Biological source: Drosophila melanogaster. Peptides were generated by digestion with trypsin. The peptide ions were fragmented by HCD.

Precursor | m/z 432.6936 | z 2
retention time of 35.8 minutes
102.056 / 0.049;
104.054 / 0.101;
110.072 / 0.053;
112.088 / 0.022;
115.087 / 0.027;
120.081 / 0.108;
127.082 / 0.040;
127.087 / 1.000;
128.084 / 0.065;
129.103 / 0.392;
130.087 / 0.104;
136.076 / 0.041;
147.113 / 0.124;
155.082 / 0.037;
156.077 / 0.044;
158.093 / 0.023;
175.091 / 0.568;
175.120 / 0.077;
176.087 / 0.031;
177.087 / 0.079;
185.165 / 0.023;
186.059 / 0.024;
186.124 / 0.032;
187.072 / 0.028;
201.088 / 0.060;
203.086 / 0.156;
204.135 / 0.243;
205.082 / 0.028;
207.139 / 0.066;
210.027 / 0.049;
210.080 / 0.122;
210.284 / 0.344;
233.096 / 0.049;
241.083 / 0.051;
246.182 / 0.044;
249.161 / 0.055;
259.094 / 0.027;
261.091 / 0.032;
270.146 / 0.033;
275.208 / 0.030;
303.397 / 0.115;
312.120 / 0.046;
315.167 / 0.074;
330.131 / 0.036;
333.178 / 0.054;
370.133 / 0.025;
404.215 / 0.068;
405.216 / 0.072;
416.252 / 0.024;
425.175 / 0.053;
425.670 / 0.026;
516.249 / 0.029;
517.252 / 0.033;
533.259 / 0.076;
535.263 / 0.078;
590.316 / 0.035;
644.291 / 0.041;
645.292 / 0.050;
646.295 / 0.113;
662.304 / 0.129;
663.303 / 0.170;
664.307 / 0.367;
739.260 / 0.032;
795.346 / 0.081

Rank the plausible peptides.
AMEEAEGK
Probability: 0.99
Other possibilities: none close

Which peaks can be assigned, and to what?
immonium E at 102.056, immonium M at 104.054, y1-H2O at 129.103, y1-NH3 at 130.087, y1 at 147.113, a2 at 175.091, y2-H2O at 186.124, b2 at 203.086, y2 at 204.135, int(EEA-H2O) at 312.120, y3-H2O at 315.167, int(EEA) at 330.131, y3 at 333.178, y4 at 404.215, y5 at 533.259, y6-H2O at 644.291, y6 at 662.304

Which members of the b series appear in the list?
b2.